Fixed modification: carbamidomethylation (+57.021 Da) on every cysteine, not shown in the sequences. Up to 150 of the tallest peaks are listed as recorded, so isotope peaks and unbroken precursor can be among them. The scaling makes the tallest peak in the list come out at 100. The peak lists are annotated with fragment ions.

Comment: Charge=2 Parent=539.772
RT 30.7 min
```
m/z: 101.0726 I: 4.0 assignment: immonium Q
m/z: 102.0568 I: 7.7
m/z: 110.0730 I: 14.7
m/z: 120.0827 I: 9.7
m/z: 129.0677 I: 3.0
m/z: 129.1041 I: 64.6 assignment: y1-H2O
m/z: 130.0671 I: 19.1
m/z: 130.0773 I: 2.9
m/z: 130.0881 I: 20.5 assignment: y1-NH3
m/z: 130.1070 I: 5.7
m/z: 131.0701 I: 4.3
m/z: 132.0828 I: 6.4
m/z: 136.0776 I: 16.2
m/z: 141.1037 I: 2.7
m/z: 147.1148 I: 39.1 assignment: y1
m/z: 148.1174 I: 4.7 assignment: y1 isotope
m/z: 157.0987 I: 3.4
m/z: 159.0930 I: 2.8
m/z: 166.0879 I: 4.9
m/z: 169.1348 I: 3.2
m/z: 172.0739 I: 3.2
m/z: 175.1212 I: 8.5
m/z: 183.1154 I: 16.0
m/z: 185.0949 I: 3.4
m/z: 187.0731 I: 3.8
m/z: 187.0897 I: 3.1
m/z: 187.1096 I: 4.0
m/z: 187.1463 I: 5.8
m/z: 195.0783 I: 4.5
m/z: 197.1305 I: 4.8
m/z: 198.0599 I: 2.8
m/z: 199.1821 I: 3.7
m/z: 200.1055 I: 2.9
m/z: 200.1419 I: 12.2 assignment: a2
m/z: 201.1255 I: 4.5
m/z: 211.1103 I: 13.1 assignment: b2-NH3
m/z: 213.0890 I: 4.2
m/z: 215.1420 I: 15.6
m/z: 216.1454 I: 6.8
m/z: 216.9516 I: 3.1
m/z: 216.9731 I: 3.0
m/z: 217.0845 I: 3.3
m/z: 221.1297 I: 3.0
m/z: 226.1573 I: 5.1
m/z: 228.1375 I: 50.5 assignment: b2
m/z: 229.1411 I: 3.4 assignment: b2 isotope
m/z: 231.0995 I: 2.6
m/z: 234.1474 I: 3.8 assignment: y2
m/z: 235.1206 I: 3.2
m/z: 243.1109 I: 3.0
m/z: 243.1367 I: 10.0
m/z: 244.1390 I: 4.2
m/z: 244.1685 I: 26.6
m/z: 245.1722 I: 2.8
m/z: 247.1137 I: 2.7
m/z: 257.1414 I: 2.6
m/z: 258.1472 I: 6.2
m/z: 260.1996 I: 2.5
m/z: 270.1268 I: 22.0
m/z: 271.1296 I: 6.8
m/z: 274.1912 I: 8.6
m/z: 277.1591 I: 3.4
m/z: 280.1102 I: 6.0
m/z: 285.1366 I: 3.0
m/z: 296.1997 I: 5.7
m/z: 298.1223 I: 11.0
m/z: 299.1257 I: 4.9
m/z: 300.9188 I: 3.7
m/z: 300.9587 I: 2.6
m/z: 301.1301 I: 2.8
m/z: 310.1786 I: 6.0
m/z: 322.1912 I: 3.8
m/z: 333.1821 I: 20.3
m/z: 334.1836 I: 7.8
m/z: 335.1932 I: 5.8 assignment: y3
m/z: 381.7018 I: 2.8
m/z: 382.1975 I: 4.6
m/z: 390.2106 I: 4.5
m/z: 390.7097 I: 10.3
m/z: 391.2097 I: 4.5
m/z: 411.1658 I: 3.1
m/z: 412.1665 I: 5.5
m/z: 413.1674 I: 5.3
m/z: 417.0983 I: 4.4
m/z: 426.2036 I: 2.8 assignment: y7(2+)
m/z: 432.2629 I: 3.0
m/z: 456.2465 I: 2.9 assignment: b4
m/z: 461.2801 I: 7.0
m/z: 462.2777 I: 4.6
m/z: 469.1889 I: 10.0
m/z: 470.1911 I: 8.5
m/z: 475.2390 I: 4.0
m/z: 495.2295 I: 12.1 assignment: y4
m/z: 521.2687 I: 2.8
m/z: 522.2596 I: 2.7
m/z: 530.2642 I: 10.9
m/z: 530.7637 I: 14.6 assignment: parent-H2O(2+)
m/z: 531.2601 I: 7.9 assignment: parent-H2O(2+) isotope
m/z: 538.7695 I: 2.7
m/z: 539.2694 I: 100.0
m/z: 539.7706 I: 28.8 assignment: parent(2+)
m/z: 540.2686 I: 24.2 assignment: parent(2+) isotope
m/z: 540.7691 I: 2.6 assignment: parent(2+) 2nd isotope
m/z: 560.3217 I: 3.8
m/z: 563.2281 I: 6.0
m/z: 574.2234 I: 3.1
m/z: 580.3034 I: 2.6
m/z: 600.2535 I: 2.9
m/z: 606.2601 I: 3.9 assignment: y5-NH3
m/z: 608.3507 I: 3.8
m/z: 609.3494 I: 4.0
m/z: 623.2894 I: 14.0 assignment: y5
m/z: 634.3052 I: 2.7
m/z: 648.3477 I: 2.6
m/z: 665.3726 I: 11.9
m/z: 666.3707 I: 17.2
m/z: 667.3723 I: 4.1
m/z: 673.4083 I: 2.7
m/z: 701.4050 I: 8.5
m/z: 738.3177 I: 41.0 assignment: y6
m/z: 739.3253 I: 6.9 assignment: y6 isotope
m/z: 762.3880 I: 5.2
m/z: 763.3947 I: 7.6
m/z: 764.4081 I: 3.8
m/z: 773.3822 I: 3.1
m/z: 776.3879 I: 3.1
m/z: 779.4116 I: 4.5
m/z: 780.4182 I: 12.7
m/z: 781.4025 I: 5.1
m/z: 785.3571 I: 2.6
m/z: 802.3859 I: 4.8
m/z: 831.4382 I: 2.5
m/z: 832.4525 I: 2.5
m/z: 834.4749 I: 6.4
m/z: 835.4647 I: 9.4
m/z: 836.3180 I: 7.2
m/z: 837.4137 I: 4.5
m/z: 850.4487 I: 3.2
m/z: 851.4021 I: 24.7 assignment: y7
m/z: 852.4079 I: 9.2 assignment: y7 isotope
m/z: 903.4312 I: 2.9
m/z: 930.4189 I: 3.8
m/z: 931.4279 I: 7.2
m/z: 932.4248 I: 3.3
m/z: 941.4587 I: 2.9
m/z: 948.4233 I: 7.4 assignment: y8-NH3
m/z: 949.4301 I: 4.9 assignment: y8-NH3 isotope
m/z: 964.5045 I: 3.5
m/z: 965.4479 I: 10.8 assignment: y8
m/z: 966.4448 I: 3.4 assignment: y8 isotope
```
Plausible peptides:
  LNLN(deam)QCTSK: 0.99
Modifications: deamidation on N4 | Molecular formula: C43H75N13O17S | Monoisotopic mass: 1077.5125 Da | Intensity explained: 36% | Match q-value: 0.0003 | Protein: Amidohydrolase (RAK27_16275, A0AAW9K6H0) | Location: 77-85 | Species: Carnobacterium maltaromaticum | Neutral mass: 1077.529 Da | Stretches of unproven order: none

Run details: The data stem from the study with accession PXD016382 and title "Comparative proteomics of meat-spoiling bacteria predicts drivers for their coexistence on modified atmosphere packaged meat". Sample conditions: material: bacterial cells; medium: meat simulation medium; time: exponential growth phase. Enzymatic digestion was performed using trypsin. How were the spectra acquired? On Q Exactive HF-X, using HCD.